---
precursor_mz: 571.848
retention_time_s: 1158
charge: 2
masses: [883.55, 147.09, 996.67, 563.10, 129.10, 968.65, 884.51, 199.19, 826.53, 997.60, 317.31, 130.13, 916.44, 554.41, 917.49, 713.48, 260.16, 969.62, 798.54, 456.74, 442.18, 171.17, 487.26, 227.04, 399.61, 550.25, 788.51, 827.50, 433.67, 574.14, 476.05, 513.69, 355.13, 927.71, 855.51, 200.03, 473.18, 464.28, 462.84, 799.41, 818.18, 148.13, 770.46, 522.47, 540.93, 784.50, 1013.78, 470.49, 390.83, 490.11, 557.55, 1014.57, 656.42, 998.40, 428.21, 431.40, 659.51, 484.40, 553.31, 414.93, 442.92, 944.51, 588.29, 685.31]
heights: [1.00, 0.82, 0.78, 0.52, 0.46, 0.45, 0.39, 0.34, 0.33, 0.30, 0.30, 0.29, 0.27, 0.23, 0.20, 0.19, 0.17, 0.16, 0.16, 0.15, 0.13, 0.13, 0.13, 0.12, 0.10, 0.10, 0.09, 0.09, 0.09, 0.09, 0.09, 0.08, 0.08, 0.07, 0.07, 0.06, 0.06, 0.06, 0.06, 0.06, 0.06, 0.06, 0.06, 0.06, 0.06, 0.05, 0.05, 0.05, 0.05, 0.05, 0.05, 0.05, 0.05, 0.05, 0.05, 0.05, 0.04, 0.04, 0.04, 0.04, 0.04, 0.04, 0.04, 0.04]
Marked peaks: y1 +K = 147.09, y2 +L = 260.16, y3 +G = 317.31, y5 +GL = 487.26, y7 +AT = 659.51, y8 +E = 788.51, y9 +R = 944.51, y10^2 +V = 522.47, b2 +VV = 199.19, b4 +RE = 484.40, b6 +AT = 656.42, b7 +G = 713.48, b8 +L = 826.53, b9 +G = 883.55, b10 +L = 996.67, y1-H2O = 129.10, y8-H2O = 770.46, a2 = 171.17, a8 = 798.54, a9 = 855.51, parent-H2O^2 = 563.10, b8+i = 827.50, b9+i = 884.51, b10+i = 997.60
ID: VVREATGLGLK (confident, 99%)
Chemical formula: C50H91N15O15
Share of listed intensity explained: 63%
Backbone bonds with an ion: 9 of 10
Protein: Large ribosomal subunit protein bL12 (rplL, B8I5N1)
Precursor neutral mass: 1141.681 Da
Order not fixed by the main ion series: A5-T6

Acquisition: Conditions of this sample: organism: Ruminiclostridium cellulolyticum + Desulfovibrio vulgaris + Methanospirillum hungatei + Methanosaeta concilii; strain: H10 + Hildenborough + JF-1 + GP6; material: cells (quad-culture cell pellet); medium: modified VM medium with 10 g/L cellulose. The proteins were cleaved with trypsin. Precursors were fragmented using HCD; instrument: LTQ Orbitrap Elite. Expect fragment mass errors of up to 0.5 m/z.